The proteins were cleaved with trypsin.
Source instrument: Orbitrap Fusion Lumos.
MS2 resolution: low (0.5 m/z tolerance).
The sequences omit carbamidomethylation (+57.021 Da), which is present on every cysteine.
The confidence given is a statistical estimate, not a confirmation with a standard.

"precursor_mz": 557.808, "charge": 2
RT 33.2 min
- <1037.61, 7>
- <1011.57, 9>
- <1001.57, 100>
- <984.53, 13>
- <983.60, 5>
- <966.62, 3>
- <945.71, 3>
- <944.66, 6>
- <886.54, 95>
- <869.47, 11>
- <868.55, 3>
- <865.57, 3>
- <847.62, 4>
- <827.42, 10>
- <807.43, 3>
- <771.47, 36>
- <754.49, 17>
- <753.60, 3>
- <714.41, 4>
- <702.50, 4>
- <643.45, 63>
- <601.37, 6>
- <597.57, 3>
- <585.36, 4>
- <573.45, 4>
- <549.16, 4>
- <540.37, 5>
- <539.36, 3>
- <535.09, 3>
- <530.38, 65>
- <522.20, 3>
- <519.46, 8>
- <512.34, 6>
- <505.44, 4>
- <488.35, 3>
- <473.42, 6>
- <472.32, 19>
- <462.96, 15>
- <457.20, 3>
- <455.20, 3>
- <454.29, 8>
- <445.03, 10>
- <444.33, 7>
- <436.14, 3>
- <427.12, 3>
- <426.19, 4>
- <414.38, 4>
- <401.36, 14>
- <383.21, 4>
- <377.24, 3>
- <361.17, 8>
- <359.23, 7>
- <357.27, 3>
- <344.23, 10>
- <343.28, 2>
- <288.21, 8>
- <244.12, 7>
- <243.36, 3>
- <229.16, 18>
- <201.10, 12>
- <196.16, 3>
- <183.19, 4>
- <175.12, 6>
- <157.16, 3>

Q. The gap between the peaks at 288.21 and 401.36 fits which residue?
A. They sit 113.15 apart, and that matches leucine or isoleucine (L/I) (residue mass 113.08).

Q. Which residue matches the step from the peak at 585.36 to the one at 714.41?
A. The spacing comes out at 129.05. That corresponds to glutamate (E), residue mass 129.04.

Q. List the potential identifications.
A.
1. LDDQIELLR (confidence 0.99)

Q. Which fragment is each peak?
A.
157.16  y1-18
175.12  y1
201.10  a2
229.16  b2
288.21  y2
344.23  b3
401.36  y3
454.29  b4-18
472.32  b4
473.42  b4+i
512.34  y4-18
530.38  y4
585.36  b5
643.45  y5
714.41  b6
753.60  y6-18
754.49  y6-17
771.47  y6
827.42  b7
868.55  y7-18
869.47  y7-17
886.54  y7
983.60  y8-18
984.53  y8-17
1001.57  y8